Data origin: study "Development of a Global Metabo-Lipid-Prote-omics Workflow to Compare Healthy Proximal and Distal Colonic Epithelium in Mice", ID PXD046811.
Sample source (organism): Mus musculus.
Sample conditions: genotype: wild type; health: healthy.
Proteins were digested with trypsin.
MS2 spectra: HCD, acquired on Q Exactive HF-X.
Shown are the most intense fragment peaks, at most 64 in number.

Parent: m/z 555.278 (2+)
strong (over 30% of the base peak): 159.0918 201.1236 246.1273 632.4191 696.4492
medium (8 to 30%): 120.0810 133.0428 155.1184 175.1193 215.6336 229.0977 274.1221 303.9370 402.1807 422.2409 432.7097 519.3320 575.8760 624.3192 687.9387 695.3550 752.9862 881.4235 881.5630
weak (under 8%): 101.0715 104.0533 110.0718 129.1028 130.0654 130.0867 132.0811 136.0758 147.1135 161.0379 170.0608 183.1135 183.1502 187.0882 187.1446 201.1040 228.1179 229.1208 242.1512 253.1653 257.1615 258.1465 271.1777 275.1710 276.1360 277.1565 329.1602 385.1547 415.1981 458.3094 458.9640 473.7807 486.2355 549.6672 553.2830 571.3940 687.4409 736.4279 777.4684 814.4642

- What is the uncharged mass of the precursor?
  The neutral mass is 1108.541 Da, from (m/z − 1.00728) × 2.

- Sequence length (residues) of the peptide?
  A total of 9 residues.

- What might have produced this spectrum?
  DLWAAMFQK [99%]

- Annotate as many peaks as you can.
  * 159.09 = immonium W
* 201.12 = a2
* 695.36 = y6
* 624.32 = y5
* 120.08 = immonium F
* 422.24 = y3
* 432.71 = y7-NH3²⁺
* 129.10 = y1-H2O
* 147.11 = y1
* 101.07 = immonium Q
* 229.12 = b2
* 258.15 = y2-NH3
* 275.17 = y2
* 553.28 = y4
* 130.09 = y1-NH3
* 415.20 = b3
* 104.05 = immonium M
* 329.16 = internal WAA
* 486.24 = b4
* 257.16 = y2-H2O
Another precursor seems to contribute: C(+57.02)LQLLRPGGVLAVLR [z=3] - y1 175.12, b2 274.12, b3 402.18, y4 458.31, y5 571.39, y9 881.56